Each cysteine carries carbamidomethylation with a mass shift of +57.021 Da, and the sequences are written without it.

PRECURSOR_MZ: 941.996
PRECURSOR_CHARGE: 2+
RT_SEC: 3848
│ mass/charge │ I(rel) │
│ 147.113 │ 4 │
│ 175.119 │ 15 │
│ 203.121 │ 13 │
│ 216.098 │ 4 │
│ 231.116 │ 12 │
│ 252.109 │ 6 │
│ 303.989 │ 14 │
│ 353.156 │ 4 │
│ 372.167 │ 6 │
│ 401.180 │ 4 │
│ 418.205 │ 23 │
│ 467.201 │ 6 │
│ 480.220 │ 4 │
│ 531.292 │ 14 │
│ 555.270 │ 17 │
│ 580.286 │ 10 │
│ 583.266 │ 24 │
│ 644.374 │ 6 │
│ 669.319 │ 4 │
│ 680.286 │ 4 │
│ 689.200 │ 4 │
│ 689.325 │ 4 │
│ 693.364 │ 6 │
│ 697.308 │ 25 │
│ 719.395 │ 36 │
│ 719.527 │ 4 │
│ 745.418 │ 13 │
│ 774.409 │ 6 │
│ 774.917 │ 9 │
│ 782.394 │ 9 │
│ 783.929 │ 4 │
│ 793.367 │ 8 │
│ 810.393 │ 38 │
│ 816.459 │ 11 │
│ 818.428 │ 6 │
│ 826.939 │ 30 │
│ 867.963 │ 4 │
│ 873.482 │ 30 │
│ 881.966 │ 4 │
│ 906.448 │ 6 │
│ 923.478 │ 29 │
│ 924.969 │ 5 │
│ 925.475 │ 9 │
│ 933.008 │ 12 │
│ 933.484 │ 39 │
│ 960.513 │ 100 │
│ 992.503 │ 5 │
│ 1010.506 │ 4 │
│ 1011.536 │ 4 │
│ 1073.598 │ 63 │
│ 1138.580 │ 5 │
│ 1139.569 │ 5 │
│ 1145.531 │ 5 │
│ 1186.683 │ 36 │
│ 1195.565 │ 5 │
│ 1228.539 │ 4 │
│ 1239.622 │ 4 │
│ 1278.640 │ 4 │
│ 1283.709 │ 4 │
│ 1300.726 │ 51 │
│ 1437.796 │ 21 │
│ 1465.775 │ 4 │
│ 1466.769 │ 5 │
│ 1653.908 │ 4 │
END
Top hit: MVSQHNLISGATLINER
Confidence: firm
Alternatives: none
Monoisotopic mass: 1881.9731 Da; Share of listed intensity explained: 86%; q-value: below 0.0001; Protein: Haptoglobin (HP, Q2TBU0); Position in protein: 174-190; Organism: Bos taurus; Observed mass: 1881.977 Da; Order not fixed by the main ion series: M1-V2, S3-Q4, N15-E16
Annotated peaks: y9 at 960.513 | y10 at 1073.598 | y12 at 1300.726 | prec-NH3++ at 933.484 | b7 at 810.393 | y13++ at 719.395 | y11 at 1186.683 | y8 at 873.482 | y15++ at 826.939 | b8 at 923.478 | b6 at 697.308 | b5 at 583.266 | y3 at 418.205 | y13 at 1437.796 | a5 at 555.270 | y1 at 175.119 | y4 at 531.292 | y6 at 745.418 | a2 at 203.121 | b2 at 231.116 | y7 at 816.459 | y14-NH3++ at 774.917 | a7 at 782.394 | b7-NH3 at 793.367 | internal HN at 252.109 | y15-NH3++ at 818.428 | internal SQHN at 467.201 | y5 at 644.374 | b8-NH3 at 906.448 | b9-H2O at 992.503 | b14 isotope at 1466.769 | b11 at 1138.580 | b9 at 1010.506 | internal SQH at 353.156 | y12-NH3 at 1283.709 | y16-NH3++ at 867.963 | b14 at 1465.775 | a6 at 669.319 | b6-NH3 at 680.286 | b12 at 1239.622 | internal SQ at 216.098 | y3-NH3 at 401.180

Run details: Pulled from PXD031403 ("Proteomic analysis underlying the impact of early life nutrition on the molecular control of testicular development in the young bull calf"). The sample comes from Bos taurus. Sample conditions: material: testes parenchyma. Proteins were subjected to digestion with trypsin. Measured on Q Exactive (HCD).